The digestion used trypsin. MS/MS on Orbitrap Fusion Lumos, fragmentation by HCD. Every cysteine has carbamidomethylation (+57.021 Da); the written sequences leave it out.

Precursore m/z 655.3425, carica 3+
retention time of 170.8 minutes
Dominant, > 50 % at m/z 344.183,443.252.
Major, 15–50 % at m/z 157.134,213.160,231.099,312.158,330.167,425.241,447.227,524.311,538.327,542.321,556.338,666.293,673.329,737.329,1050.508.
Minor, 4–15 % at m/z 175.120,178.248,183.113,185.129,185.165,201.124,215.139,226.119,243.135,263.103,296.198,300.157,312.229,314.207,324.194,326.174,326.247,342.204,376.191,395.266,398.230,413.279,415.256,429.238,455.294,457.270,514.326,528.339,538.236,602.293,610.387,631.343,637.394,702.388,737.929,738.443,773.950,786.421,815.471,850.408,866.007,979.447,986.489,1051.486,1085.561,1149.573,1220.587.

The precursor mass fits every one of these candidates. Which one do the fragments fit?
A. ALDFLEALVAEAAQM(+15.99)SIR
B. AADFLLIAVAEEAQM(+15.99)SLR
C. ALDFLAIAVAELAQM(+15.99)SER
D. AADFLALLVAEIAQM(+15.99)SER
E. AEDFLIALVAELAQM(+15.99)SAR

C, that is, ALDFLAIAVAELAQM(+15.99)SER.

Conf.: 0.99
Labelled peaks:
175.120,y_1
538.236,y_4
666.293,y_5
737.329,y_6
850.408,y_7
979.447,y_8
1050.508,y_9
1149.573,y_10
1220.587,y_11
185.129,b_2
300.157,b_3
447.227,b_4
631.343,b_6
815.471,b_8
673.329,y_6-CH4SO
1085.561,y_10-CH4SO
602.293,y_11-NH3^2
157.134,a_2
376.191,internal LDF